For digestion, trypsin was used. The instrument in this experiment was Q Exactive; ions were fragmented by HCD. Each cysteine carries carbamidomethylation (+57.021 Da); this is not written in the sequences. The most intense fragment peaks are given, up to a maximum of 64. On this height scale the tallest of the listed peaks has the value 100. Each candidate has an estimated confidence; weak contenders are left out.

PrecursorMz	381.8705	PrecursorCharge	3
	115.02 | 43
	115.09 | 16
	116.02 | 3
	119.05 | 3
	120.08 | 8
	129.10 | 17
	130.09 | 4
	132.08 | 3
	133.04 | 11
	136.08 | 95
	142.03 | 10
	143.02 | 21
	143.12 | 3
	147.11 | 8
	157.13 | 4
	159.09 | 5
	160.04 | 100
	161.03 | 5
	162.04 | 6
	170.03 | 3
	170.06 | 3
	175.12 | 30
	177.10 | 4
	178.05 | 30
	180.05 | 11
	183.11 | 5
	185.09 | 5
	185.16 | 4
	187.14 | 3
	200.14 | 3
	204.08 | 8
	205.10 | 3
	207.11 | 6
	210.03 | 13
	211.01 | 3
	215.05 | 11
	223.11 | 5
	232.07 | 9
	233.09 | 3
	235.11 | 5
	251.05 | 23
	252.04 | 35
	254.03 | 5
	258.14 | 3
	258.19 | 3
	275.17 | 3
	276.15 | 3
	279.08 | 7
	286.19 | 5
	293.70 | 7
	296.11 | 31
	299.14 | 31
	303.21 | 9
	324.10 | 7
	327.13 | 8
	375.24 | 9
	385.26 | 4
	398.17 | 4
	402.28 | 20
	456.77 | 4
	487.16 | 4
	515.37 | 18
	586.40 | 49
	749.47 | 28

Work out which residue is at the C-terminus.
Arginine, i.e. R.

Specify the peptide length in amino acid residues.
The peptide is 9 residues long.

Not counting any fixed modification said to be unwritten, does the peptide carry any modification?
The answer is no.

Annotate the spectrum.
- 175.12: y1
- 303.21: y2
- 402.28: y3
- 515.37: y4
- 258.19: y4 2+
- 586.40: y5
- 293.70: y5 2+
- 749.47: y6
- 375.24: y6 2+
- 456.77: y7 2+
- 232.07: b2
- 286.19: y2-NH3
- 385.26: y3-NH3
- 204.08: a2
- 398.17: YYA internal
- 487.16: CYY internal
- 133.04: imm(C(cam))
- 136.08: imm(Y)

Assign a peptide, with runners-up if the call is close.
ACYYAIVKR
ID confidence: 99%

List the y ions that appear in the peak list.
y1, y2, y3, y4, y5, y6 and y7.

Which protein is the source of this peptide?
Saposin B-type domain-containing protein (A0A1I8GAE8), residues 174 to 182 (other genes whose proteins hold it: 1).

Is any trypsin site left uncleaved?
Yes, 1: after K8.

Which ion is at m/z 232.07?
m/z 232.07, ion b2, the first 2 residues (AC), charge 1+.